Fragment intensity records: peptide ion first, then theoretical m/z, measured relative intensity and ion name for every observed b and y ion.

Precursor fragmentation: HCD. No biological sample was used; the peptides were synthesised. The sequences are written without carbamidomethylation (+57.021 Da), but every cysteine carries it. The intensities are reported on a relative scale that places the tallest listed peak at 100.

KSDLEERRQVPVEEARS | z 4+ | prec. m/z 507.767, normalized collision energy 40
MZ 106.050 INT 2 y1 / MZ 216.134 INT 1 b2 /
MZ 262.151 INT 1 y2 / MZ 333.188 INT 11 y3 /
MZ 394.201 INT 4 y7++ / MZ 442.913 INT 9 y11+++ /
MZ 446.909 INT 1 b11+++ / MZ 462.231 INT 6 y4 /
MZ 479.932 INT 1 b12+++ / MZ 485.927 INT 15 y12+++ /
MZ 507.764 INT 5 y9++ / MZ 522.946 INT 1 b13+++ /
MZ 528.941 INT 2 y13+++ / MZ 566.636 INT 31 y14+++ /
MZ 585.815 INT 1 y10++ / MZ 591.273 INT 10 y5 /
MZ 604.978 INT 41 y15+++ / MZ 633.989 INT 100 y16+++ /
MZ 669.860 INT 1 b11++ / MZ 690.342 INT 5 y6 /
MZ 787.394 INT 15 y7 / MZ 886.463 INT 2 y8 /
MZ 1014.521 INT 1 y9 / MZ 1014.533 INT 1 b8

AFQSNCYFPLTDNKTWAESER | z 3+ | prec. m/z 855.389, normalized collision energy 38
MZ 175.119 INT 60 y1 / MZ 219.113 INT 52 b2 /
MZ 304.162 INT 7 y2 / MZ 347.171 INT 18 b3 /
MZ 391.194 INT 49 y3 / MZ 503.751 INT 5 y8++ /
MZ 520.236 INT 27 y4 / MZ 548.246 INT 7 b5 /
MZ 560.773 INT 4 y9++ / MZ 591.273 INT 57 y5 /
MZ 618.286 INT 4 y10++ / MZ 668.810 INT 16 y11++ /
MZ 725.352 INT 10 y12++ / MZ 773.878 INT 43 y13++ /
MZ 777.353 INT 85 y6 / MZ 847.413 INT 13 y14++ /
MZ 878.400 INT 100 y7 / MZ 1006.495 INT 21 y8 /
MZ 1120.538 INT 57 y9 / MZ 1235.565 INT 26 y10 /
MZ 1336.613 INT 38 y11 / MZ 1449.697 INT 19 y12 /
MZ 1546.750 INT 92 y13 / MZ 1693.818 INT 10 y14

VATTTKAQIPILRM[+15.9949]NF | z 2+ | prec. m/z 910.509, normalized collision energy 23
MZ 583.266 INT 15 y4 / MZ 602.351 INT 15 b6 /
MZ 673.388 INT 21 b7 / MZ 673.884 INT 9 y11++ /
MZ 696.350 INT 10 y5 / MZ 724.408 INT 12 y12++ /
MZ 770.948 INT 8 b14++ / MZ 774.932 INT 8 y13++ /
MZ 801.446 INT 22 b8 / MZ 825.456 INT 18 y14++ /
MZ 827.969 INT 29 b15++ / MZ 906.487 INT 100 y7 /
MZ 914.531 INT 73 b9 / MZ 1019.571 INT 21 y8 /
MZ 1147.629 INT 18 y9 / MZ 1218.666 INT 36 y10 /
MZ 1237.751 INT 11 b12 / MZ 1346.761 INT 8 y11